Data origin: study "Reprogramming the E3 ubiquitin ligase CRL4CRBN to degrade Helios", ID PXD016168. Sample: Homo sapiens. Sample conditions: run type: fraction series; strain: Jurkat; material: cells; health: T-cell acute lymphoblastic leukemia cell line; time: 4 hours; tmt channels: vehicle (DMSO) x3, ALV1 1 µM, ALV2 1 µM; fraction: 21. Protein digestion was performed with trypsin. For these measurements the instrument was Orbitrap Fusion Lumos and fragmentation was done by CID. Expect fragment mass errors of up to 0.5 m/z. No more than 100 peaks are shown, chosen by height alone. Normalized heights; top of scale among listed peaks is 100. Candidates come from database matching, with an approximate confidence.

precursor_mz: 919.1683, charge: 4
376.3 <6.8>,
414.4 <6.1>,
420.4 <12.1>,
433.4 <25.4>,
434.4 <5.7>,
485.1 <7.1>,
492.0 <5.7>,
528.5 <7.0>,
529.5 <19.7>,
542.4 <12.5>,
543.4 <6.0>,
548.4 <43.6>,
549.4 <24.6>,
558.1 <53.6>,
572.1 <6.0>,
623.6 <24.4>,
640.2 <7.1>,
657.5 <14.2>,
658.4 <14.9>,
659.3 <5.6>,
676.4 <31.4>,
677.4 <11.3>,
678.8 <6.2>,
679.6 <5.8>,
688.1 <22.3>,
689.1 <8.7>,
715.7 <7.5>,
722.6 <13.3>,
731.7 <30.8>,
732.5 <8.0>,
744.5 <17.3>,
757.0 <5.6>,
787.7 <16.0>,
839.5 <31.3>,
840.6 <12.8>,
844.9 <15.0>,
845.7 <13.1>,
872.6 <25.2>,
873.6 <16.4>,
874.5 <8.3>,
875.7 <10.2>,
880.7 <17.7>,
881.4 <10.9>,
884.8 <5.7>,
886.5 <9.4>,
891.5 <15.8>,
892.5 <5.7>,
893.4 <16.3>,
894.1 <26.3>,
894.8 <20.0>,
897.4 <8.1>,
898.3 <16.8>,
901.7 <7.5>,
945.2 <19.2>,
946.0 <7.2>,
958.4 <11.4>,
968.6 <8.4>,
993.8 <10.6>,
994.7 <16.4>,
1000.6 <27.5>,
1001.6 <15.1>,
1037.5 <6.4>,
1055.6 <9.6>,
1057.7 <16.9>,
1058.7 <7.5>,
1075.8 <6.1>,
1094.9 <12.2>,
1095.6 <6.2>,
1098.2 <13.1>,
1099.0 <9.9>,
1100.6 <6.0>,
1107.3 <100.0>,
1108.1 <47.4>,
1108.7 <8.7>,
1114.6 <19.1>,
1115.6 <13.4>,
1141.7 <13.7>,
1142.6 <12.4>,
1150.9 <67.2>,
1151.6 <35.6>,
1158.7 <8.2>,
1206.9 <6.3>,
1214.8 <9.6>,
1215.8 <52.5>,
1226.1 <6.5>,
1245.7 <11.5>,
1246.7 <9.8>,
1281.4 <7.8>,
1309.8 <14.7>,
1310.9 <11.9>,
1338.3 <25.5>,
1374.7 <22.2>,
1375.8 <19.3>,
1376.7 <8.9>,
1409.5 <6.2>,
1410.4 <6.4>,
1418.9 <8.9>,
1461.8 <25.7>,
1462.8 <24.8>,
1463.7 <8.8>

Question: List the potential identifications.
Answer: [TMT6plex]-LAQDSQQGGMESPQVEADSGDGDSSEYQDGK[TMT6plex] (99%)

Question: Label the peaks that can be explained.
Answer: y(1) = 376.3, y(2) = 433.4, y(3) = 548.4, y(4) = 676.4, y(5) = 839.5, y(5)²⁺ = 420.4, y(6) = 968.6, y(7) = 1055.6, y(7)²⁺ = 528.5, y(8) = 1142.6, y(13)²⁺ = 787.7, y(15)²⁺ = 880.7, y(16)²⁺ = 945.2, y(17)²⁺ = 994.7, y(19)²⁺ = 1107.3, y(20)²⁺ = 1150.9, b(2) = 414.4, b(3) = 542.4, b(4) = 657.5, b(5) = 744.5, b(6) = 872.6, b(7) = 1000.6, b(8) = 1057.7, b(9) = 1114.6, b(9)²⁺ = 558.1, b(10) = 1245.7, b(11) = 1374.7, b(12) = 1461.8, b(12)²⁺ = 731.7, b(15)²⁺ = 893.4, b(16)²⁺ = 958.4, b(17)²⁺ = 993.8, y(7)-H2O = 1037.5, y(2)+i = 434.4, b(3)+i = 543.4, y(4)+i = 677.4, y(5)+i = 840.6, b(6)+i = 873.6, b(7)+i = 1001.6, b(9)+i = 1115.6, b(10)+i = 1246.7, b(11)+i = 1375.8, b(12)+i = 1462.8

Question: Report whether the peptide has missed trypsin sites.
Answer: Missed cleavages: none.